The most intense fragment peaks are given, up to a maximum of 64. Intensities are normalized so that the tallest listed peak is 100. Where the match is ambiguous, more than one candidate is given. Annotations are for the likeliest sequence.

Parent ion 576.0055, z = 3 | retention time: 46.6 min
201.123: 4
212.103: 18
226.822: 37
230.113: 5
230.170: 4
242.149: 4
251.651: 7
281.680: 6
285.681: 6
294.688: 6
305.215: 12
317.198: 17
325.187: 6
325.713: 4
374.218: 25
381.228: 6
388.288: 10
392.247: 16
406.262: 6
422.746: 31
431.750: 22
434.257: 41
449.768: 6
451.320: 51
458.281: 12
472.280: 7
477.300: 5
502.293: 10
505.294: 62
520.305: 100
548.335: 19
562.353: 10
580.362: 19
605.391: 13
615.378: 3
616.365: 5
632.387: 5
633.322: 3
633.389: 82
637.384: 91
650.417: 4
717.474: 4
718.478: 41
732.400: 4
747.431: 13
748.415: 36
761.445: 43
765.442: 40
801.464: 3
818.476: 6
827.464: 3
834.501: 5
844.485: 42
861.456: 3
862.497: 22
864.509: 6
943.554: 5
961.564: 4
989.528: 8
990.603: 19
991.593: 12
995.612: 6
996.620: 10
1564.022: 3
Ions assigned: internal TV = 201.123, internal QT-H2O = 212.103, internal QT = 230.113, internal QL = 242.149, y2-H2O++ = 281.680, cleaved tag = 305.215, y4-H2O++ = 374.218, b1 = 392.247, y1 = 451.320, b2-H2O = 502.293, b2 = 520.305, y2-H2O = 562.353, y2 = 580.362, a3 = 605.391, b3-H2O = 615.378, b3-NH3 = 616.365, b3 = 633.389, y3 = 637.384, y4-H2O = 747.431, y4-NH3 = 748.415, b4 = 761.445, y4 = 765.442, a5 = 834.501, b5-H2O = 844.485, b5 = 862.497, y5 = 864.509, b6-H2O = 943.554, b6 = 961.564
Potential peptides: {"(+304.21)-SQLQTVQGEK(+304.21)": 0.99}
Cleavages seen: 9 of 9
Protein match: DNA polymerase I (polA, Q6MPP6)
Location: 458-467
Protein's organism: Bdellovibrio bacteriovorus
Neutral mass: 1724.995 Da

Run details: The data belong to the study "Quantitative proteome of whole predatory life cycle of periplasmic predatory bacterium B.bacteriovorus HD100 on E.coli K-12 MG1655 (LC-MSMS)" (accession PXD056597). Derived from Bdellovibrio bacteriovorus HD100. Sample details: strain: HD100 and K-12 MG1655; material: cell pellet; genotype: wild type; medium: Ca/HEPES buffer. Protease used: trypsin. MS instrument: Orbitrap Fusion Lumos.